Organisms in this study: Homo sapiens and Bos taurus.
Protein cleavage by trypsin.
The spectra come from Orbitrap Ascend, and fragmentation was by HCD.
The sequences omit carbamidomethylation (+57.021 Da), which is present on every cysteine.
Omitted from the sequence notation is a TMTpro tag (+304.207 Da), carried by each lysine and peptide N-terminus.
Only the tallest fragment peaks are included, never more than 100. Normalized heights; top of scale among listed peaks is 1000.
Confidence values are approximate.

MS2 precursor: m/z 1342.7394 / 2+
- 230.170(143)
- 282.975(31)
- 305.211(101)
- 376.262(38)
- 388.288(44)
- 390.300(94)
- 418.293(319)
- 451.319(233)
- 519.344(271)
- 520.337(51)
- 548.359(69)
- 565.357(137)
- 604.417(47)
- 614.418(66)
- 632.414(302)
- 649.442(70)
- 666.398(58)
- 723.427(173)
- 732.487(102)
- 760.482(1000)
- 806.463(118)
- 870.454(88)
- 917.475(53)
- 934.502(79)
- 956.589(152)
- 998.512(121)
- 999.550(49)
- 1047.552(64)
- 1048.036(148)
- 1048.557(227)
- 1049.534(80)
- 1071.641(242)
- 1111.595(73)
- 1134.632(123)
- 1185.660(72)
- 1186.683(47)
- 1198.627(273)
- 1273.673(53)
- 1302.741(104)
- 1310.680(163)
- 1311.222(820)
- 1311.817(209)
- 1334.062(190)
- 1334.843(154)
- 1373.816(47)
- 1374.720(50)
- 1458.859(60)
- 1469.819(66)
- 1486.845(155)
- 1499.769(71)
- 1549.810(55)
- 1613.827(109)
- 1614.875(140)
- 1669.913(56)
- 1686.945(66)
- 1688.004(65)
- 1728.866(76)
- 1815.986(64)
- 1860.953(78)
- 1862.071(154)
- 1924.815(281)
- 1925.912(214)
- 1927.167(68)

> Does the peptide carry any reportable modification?
Yes. Modification entry: oxidation on M15.

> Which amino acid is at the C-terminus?
K = lysine.

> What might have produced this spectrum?
LTLQPVDNSTISLQM[+15.9949]GTNK - near certain

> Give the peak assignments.
305.211 (whole tag), 390.300 (a1), 418.293 (b1), 451.319 (y1), 519.344 (b2), 565.357 (y2), 614.418 (b3-H2O), 632.414 (b3), 666.398 (y3), 723.427 (y4), 732.487 (a4), 760.482 (b4), 806.463 (y5-CH4SO), 870.454 (y5), 956.589 (b6), 998.512 (y6), 1071.641 (b7), 1111.595 (y7), 1134.632 (y8-CH4SO), 1185.660 (b8), 1198.627 (y8), 1469.819 (b11-NH3), 1486.845 (b11), 1499.769 (y11), 1613.827 (y12), 1669.913 (b13-NH3), 1686.945 (b13), 1728.866 (y13)

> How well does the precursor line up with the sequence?
Against the calculated m/z of 1342.7429, the error is -2.6 ppm.